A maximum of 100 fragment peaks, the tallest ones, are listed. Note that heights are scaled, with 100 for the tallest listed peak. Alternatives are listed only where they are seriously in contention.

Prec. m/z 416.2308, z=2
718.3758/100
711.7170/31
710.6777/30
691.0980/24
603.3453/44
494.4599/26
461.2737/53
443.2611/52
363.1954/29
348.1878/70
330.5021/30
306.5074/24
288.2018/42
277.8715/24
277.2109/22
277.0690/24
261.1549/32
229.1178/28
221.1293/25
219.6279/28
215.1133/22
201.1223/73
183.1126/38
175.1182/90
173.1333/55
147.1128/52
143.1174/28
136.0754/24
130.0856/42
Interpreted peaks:
  147.1128 y(1)
  261.1549 y(2)
  348.1878 y(3)
  461.2737 y(4)
  603.3453 y(6)
  718.3758 y(7)
  229.1178 b(2)
  130.0856 y(1)-17
  443.2611 y(4)-18
  201.1223 a(2)
Call: IDAAISNK, 0.99
Modified residues: none
Error: -3.3 ppm
Share of listed intensity explained: 47%
Cleavages seen: 6 of 7
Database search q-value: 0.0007
Source protein: Stromelysin-1 (Mmp3, P28862)
Location: 388-395

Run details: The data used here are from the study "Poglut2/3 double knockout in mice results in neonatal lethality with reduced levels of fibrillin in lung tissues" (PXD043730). The sample material stems from Mus musculus. Conditioned serum-free medium (acetone precipitated) or decellularized ECM (urea scraped); reduced with TCEP, alkylated with iodoacetamide, trypsin digested, C18 ZipTip desalted; nanoLC C18 90 min gradient, Q Exactive Plus, positive mode, top-10 HCD DDA. Enzyme: trypsin. The technique used to fragment the peptides was HCD.